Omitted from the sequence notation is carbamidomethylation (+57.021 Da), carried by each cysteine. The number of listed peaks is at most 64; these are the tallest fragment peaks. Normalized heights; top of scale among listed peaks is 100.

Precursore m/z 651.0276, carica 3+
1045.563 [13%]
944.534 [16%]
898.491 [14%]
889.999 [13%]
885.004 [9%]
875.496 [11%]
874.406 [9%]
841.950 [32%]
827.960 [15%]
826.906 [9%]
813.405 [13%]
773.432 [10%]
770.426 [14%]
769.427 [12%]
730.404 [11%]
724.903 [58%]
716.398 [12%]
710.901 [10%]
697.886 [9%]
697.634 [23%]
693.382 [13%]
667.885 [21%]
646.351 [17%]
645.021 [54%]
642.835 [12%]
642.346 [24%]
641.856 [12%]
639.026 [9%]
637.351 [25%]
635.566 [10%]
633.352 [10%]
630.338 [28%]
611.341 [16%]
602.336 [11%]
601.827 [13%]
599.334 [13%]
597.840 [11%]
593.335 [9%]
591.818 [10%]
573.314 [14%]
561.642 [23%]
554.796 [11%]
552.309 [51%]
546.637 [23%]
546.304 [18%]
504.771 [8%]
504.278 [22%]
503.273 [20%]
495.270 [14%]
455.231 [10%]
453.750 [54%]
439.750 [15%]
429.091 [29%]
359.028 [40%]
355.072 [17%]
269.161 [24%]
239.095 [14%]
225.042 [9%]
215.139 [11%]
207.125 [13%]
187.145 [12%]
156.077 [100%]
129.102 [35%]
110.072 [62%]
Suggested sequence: SRNSKPVHTTILNPHIH
Probability: 0.99
Calculated mass: 1950.0548 Da | Matched intensity: 51% | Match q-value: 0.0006 | Specificity: one end was not made by the enzyme | Residues the ladder does not order: S1-K5, P6-V7
Ions assigned:
* 156.077 = y1
* 269.161 = y2
* 503.273 = y4
* 730.404 = y6
* 944.534 = y8
* 1045.563 = y9
* 591.818 = y10 2+
* 573.314 = b5
* 769.427 = b7
* 453.750 = b8 2+
* 504.278 = b9 2+
* 554.796 = b10 2+
* 611.341 = b11 2+
* 667.885 = b12 2+
* 724.903 = b13 2+
* 773.432 = b14 2+
* 841.950 = b15 2+
* 898.491 = b16 2+
* 495.270 = b9-H2O 2+
* 602.336 = b11-H2O 2+
* 716.398 = b13-NH3 2+
* 889.999 = b16-NH3 2+
* 645.021 = parent-H2O 3+
* 187.145 = TI-CO internal
* 215.139 = TI internal
* 110.072 = imm H

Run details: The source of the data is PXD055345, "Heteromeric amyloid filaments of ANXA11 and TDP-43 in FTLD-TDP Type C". Sample organism: Homo sapiens. Sample details: material: prefrontal cortex, sarkosyl-insoluble filament extract; clinical group: FTLD-TDP type C; extract: sarkosyl-insoluble, chymotrypsin digest; fraction: 4. The peptides result from digestion with chymotrypsin. Peptides were fragmented with HCD and the spectra were recorded on Q Exactive Plus.